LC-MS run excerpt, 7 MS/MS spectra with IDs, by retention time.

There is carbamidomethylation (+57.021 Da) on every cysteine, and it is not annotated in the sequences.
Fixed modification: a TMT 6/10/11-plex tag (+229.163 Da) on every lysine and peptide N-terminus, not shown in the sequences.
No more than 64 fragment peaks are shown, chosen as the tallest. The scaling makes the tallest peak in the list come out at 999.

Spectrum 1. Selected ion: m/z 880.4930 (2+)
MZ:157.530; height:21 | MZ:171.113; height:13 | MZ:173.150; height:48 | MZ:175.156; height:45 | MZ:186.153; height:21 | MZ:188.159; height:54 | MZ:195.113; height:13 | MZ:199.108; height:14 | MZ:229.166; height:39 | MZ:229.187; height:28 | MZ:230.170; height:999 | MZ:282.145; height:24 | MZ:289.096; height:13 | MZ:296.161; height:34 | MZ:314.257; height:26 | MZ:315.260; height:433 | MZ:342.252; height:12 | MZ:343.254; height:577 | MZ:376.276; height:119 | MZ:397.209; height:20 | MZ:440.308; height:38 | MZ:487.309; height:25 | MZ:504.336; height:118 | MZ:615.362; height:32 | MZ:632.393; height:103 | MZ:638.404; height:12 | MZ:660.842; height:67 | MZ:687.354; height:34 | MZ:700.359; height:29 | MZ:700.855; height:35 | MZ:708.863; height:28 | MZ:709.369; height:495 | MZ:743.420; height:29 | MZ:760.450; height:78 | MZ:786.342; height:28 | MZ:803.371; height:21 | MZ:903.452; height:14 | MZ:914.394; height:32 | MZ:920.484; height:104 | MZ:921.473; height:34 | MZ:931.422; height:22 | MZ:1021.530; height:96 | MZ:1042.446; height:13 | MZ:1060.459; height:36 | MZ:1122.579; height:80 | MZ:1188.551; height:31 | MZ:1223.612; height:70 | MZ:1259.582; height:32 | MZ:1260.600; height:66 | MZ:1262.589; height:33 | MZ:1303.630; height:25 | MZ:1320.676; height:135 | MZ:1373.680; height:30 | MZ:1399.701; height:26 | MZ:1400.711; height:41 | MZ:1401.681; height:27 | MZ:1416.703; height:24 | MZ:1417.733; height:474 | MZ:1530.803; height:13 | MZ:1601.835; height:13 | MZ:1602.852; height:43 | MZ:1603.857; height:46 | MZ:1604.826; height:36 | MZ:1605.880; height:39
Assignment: LPPTTTCQQQK
Reliability: 0.99
Theoretical neutral mass: 1758.9704 Da; Protein match: Complement factor B (CFB, P00751); Order not shown by the fragments: P3-T4
Fragment assignments: 376.276 (y1 +K), 504.336 (y2 +Q), 632.393 (y3 +Q), 760.450 (y4 +Q), 920.484 (y5 +C), 1021.530 (y6 +T), 1122.579 (y7 +T), 1320.676 (y9 +PT), 660.842 (y9^2), 1417.733 (y10 +P), 709.369 (y10^2), 343.254 (b1 +L), 440.308 (b2 +P), 638.404 (b4 +PT), 487.309 (y2-NH3), 615.362 (y3-NH3), 743.420 (y4-NH3), 903.452 (y5-NH3), 1400.711 (y10-NH3), 700.359 (y10-H2O^2), 700.855 (y10-NH3^2), 315.260 (a1), 171.113 (PT-CO internal), 195.113 (PP internal), 199.108 (PT internal), 289.096 (CQ internal), 296.161 (PPT internal), 397.209 (PPTT internal), 230.170 (intact tag)

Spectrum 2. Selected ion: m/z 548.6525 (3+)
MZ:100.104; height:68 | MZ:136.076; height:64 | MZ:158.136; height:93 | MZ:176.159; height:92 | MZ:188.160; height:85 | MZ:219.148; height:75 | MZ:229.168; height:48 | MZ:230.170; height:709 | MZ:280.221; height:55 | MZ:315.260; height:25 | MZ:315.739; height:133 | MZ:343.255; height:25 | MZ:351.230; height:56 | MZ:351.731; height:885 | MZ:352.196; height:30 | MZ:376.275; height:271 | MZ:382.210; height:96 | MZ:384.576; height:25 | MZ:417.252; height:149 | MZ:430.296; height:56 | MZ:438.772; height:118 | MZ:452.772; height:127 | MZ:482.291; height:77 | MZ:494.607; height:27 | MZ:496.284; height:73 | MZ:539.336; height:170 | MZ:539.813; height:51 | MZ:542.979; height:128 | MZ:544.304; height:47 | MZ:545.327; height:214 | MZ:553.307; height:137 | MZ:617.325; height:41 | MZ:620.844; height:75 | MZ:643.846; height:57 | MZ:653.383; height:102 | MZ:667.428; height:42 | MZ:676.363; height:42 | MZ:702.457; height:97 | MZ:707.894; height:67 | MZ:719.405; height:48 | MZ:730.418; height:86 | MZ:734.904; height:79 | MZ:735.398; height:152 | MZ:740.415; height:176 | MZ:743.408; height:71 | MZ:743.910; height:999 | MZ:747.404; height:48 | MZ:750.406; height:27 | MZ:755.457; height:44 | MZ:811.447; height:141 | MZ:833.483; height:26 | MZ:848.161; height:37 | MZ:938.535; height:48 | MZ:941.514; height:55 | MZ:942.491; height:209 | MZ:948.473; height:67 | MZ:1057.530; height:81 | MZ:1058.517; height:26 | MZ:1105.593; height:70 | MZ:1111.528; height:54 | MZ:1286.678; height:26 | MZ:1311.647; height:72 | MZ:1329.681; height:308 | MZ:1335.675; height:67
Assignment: KDMASNYK
Reliability: 0.99
Theoretical neutral mass: 1642.9321 Da; Protein match: Myoglobin (MB, P02144); Order not shown by the fragments: none
Fragment assignments: 376.275 (y1 +K), 539.336 (y2 +Y), 653.383 (y3 +N), 740.415 (y4 +S), 811.447 (y5 +A), 942.491 (y6 +M), 1057.530 (y7 +D), 702.457 (b2 +KD), 351.731 (b2^2), 833.483 (b3 +M), 417.252 (b3^2), 452.772 (b4^2 +A), 496.284 (b5^2 +S), 1105.593 (b6 +N), 553.307 (b6^2), 544.304 (b6-H2O^2), 542.979 (precursor-NH3^3), 136.076 (Imm-Y), 230.170 (intact tag)

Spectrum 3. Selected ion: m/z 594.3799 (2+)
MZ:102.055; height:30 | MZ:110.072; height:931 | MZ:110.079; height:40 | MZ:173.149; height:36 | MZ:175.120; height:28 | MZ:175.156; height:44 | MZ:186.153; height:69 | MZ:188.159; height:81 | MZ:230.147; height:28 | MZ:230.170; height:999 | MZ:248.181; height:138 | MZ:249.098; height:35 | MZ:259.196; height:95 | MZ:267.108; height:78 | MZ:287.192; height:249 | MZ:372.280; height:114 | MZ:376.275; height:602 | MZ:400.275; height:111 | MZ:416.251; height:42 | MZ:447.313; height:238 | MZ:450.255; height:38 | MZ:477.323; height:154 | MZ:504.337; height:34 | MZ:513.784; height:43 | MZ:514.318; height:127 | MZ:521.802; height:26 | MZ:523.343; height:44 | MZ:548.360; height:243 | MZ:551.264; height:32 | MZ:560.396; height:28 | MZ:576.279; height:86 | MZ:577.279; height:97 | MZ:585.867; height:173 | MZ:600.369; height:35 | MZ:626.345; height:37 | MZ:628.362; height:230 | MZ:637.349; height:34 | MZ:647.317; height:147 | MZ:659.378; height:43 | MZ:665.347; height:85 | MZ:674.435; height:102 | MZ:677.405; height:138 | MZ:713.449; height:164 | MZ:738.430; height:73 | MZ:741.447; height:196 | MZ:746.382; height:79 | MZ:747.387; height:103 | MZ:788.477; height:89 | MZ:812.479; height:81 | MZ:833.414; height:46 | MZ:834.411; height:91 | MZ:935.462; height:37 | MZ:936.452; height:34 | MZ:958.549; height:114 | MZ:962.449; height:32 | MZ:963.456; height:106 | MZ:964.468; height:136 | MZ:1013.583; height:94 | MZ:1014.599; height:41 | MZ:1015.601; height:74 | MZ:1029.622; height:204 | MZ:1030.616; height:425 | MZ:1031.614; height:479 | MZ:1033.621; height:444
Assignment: GLNNLAK
Reliability: 0.99
Theoretical neutral mass: 1186.7440 Da; Protein match: Decorin (DCN, P07585); Order not shown by the fragments: none
Fragment assignments: 376.275 (y1 +K), 447.313 (y2 +A), 560.396 (y3 +L), 674.435 (y4 +N), 788.477 (y5 +N), 287.192 (b1 +G), 400.275 (b2 +L), 514.318 (b3 +N), 628.362 (b4 +N), 741.447 (b5 +L), 812.479 (b6 +A), 259.196 (a1), 372.280 (a2), 600.369 (a4), 713.449 (a5), 585.867 (precursor-NH3^2), 230.170 (intact tag)

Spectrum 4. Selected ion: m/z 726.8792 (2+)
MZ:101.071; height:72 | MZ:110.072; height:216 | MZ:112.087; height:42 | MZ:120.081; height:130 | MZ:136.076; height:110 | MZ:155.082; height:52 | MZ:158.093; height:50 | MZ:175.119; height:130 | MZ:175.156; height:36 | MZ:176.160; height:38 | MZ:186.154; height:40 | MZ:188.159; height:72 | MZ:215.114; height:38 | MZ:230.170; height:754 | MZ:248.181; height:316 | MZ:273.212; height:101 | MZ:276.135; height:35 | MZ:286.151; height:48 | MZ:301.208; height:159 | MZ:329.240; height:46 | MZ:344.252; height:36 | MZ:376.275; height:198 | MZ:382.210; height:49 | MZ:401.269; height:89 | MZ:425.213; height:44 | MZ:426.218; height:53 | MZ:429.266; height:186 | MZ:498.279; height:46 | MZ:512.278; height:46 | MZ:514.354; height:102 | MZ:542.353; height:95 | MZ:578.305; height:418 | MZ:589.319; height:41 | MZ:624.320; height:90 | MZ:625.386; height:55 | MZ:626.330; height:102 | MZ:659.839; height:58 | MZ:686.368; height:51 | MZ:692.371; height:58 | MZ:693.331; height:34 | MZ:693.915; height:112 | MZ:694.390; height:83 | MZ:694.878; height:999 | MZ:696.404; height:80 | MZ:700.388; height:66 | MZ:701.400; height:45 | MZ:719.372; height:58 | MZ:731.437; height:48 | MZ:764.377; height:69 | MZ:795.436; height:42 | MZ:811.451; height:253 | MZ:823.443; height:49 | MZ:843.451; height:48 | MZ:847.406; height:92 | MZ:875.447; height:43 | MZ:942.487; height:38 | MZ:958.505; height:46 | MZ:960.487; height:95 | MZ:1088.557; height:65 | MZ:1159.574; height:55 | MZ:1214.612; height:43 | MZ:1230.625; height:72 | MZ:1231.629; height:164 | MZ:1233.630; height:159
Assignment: AQLM[Oxidation]ADFQAGR
Reliability: 0.99
Theoretical neutral mass: 1451.7394 Da; Protein match: Plectin (PLEC, Q15149); Order not shown by the fragments: F7-G10
Fragment assignments: 175.119 (y1 +R), 578.305 (y5), 693.331 (y6 +D), 764.377 (y7 +A), 301.208 (b1 +A), 429.266 (b2 +Q), 542.353 (b3 +L), 875.447 (b6 +M[Oxidation]AD), 158.093 (y1-NH3), 215.114 (y2-NH3), 286.151 (y3-NH3), 847.406 (y8-CH4SO), 960.487 (y9-CH4SO), 625.386 (b4-CH4SO), 811.451 (b6-CH4SO), 273.212 (a1), 401.269 (a2), 514.354 (a3), 694.878 (precursor-CH4SO^2), 101.071 (Imm-Q), 112.087 (Imm-R-NH3), 120.081 (Imm-F), 230.170 (intact tag)

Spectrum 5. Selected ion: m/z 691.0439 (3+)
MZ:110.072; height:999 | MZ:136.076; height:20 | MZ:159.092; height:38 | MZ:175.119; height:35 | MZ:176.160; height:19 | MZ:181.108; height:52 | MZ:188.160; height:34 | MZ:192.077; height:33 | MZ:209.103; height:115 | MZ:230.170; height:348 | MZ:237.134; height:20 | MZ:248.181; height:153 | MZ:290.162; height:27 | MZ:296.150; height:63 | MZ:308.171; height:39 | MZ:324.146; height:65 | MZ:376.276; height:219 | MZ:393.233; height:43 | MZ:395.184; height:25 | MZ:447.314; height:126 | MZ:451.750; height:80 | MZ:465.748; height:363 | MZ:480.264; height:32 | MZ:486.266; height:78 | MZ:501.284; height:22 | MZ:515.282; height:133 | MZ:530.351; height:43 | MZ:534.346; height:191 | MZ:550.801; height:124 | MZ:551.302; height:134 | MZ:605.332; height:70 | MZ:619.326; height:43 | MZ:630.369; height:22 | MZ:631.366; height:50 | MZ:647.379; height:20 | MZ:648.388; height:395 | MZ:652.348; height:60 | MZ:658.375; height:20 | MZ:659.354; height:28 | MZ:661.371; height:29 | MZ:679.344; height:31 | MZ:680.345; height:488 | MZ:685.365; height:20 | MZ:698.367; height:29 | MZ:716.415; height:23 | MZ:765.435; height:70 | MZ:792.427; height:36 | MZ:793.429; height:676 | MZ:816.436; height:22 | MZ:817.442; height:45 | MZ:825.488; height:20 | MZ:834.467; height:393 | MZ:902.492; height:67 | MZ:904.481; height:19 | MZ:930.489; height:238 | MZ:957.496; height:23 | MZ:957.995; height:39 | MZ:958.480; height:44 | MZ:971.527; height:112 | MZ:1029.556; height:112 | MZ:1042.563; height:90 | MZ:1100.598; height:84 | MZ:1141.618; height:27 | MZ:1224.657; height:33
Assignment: YSAELHVAHWNSAK
Reliability: 0.99
Theoretical neutral mass: 2070.1053 Da; Protein match: Carbonic anhydrase 1 (CA1, P00915); Order not shown by the fragments: none
Fragment assignments: 376.276 (y1 +K), 447.314 (y2 +A), 534.346 (y3 +S), 648.388 (y4 +N), 834.467 (y5 +W), 971.527 (y6 +H), 486.266 (y6^2), 1042.563 (y7 +A), 393.233 (b1 +Y), 480.264 (b2 +S), 551.302 (b3 +A), 680.345 (b4 +E), 793.429 (b5 +L), 930.489 (b6 +H), 465.748 (b6^2), 1029.556 (b7 +V), 515.282 (b7^2), 1100.598 (b8 +A), 550.801 (b8^2), 619.326 (b9^2 +H), 631.366 (y4-NH3), 817.442 (y5-NH3), 652.348 (a4), 765.435 (a5), 902.492 (a6), 685.365 (precursor-NH3^3), 181.108 (AH-CO internal), 209.103 (AH internal), 237.134 (HV internal), 296.150 (HW-CO internal), 308.171 (HVA internal), 324.146 (HW internal), 395.184 (AHW internal), 110.072 (Imm-H), 136.076 (Imm-Y), 159.092 (Imm-W), 230.170 (intact tag)

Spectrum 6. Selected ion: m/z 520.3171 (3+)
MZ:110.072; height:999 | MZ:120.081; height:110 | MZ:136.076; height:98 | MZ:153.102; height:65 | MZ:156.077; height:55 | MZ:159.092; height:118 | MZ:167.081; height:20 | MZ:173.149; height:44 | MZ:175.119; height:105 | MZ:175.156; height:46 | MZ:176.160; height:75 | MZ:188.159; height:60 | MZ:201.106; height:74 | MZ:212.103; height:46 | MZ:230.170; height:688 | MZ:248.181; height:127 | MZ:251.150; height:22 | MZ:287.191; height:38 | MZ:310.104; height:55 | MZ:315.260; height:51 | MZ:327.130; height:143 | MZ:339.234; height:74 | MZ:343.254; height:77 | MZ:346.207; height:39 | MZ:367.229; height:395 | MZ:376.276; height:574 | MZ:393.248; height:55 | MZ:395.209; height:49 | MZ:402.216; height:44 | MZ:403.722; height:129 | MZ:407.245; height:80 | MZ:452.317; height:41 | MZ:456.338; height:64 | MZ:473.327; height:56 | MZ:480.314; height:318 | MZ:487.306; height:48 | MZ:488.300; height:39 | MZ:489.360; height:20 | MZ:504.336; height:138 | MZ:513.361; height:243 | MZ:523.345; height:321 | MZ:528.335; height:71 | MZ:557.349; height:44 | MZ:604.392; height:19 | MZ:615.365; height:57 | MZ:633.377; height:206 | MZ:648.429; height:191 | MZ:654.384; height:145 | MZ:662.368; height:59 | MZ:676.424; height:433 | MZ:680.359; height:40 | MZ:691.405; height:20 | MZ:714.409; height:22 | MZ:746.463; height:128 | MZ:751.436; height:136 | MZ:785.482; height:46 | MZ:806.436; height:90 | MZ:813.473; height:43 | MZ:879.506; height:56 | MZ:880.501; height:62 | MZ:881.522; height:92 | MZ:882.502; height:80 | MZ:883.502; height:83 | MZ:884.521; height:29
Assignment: IIGYHLEQK
Reliability: 0.99
Theoretical neutral mass: 1557.9285 Da; Protein match: Titin (TTN, Q8WZ42); Order not shown by the fragments: none
Fragment assignments: 376.276 (y1 +K), 504.336 (y2 +Q), 633.377 (y3 +E), 746.463 (y4 +L), 343.254 (b1 +I), 456.338 (b2 +I), 513.361 (b3 +G), 676.424 (b4 +Y), 407.245 (b5^2 +H), 487.306 (y2-NH3), 615.365 (y3-H2O), 315.260 (a1), 648.429 (a4), 251.150 (HL internal), 110.072 (Imm-H), 136.076 (Imm-Y), 230.170 (intact tag)
Further peaks fit a co-eluting peptide: HLPNDPMFK, 3+, precursor 519.63. Ions: 480.314 (b2), 523.345 (y2), 654.384 (y3), 691.405 (b4), 751.436 (y4), 806.436 (b5)

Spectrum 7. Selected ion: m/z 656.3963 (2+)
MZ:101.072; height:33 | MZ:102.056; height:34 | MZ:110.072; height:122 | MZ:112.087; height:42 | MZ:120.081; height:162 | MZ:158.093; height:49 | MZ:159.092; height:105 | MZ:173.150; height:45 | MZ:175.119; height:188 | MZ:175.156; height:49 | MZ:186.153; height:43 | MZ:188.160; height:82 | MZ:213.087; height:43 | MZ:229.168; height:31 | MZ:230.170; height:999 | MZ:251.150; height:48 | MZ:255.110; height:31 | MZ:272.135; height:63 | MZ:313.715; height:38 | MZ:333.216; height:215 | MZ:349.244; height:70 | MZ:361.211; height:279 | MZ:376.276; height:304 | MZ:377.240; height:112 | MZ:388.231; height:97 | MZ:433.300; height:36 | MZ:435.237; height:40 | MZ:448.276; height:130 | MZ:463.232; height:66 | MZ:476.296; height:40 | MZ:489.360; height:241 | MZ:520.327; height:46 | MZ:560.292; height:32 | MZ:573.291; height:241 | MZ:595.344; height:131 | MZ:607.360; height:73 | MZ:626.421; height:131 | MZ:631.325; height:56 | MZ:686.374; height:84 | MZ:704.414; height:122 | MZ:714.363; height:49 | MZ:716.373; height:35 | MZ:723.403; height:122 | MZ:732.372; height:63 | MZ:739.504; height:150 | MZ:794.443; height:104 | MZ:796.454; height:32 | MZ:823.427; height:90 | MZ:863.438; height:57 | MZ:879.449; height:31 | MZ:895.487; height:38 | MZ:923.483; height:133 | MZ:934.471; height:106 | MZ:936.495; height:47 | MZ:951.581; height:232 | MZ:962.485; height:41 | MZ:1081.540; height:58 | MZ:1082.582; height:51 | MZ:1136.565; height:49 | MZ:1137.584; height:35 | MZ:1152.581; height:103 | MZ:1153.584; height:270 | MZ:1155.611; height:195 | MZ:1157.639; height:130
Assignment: MPDLHLK
Reliability: 0.98
Theoretical neutral mass: 1310.7786 Da; Protein match: Neuroblast differentiation-associated protein AHNAK (AHNAK, Q09666); Order not shown by the fragments: P2-D3
Fragment assignments: 376.276 (y1 +K), 489.360 (y2 +L), 626.421 (y3 +H), 739.504 (y4 +L), 951.581 (y6 +PD), 476.296 (y6^2), 361.211 (b1 +M), 573.291 (b3 +PD), 686.374 (b4 +L), 823.427 (b5 +H), 333.216 (a1), 463.232 (PDLH internal), 110.072 (Imm-H), 230.170 (intact tag)
Further peaks fit a co-eluting peptide: FAFQAEVNR, 2+, precursor 655.86. Ions: 175.119 (y1), 388.231 (y3), 448.276 (b2), 595.344 (b3), 716.373 (y6), 723.403 (b4), 794.443 (b5), 863.438 (y7), 923.483 (b6), 934.471 (y8)

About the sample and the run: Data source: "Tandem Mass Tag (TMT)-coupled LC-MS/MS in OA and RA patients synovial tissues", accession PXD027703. In terms of species, the sample is from Homo sapiens. Conditions of this sample: run type: fraction series; material: synovial tissue; mixed groups: rheumatoid arthritis pools and osteoarthritis pools; extract: high pH reversed-phase peptide fraction. Proteins were cut into peptides with trypsin. The measurements used Q Exactive as the mass spectrometer and HCD for fragmentation.